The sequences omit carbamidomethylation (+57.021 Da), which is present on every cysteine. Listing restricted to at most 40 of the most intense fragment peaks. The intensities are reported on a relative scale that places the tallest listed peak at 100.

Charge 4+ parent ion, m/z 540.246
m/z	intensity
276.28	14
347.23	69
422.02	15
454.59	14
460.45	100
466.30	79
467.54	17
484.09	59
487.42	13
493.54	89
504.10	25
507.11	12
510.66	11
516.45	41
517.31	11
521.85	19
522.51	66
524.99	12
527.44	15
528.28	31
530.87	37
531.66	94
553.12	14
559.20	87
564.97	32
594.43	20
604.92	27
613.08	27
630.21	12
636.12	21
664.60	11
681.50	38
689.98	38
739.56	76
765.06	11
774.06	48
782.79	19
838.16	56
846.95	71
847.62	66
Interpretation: DHYSHENDHQDVSQLATR[Label:13C(6)]
Match probability: 0.85
Modified residues: a heavy SILAC label on R18
Formula: C82[13C]6H130N30O34
Calculated monoisotopic mass: 2156.9567 Da
Explained intensity: 42%
Bonds covered: 7 of 17
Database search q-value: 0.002
From protein: Zinc-regulated transporter 2 (ZRT2, Q12436)
Location: 233-250
Protein's organism: Saccharomyces cerevisiae
Neutral mass: 2156.955 Da
Residues the ladder does not order: D1-H2, Y3-H5, E6-Q10, L15-R18
Peak labels: 422.02 [b10+++] | 460.45 [b11+++] | 466.30 [y4] | 493.54 [b12+++] | 507.11 [y13+++] | 522.51 [b13+++] | 594.43 [y5] | 636.12 [y16+++] | 681.50 [y6] | 689.98 [b11++] | 739.56 [b12++] | 782.79 [b13++] | 846.95 [b14++]

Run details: Sample organism: Saccharomyces cerevisiae. Digested with trypsin. MS used: LTQ Orbitrap. Low-resolution MS/MS; allow 0.5 m/z on fragment masses.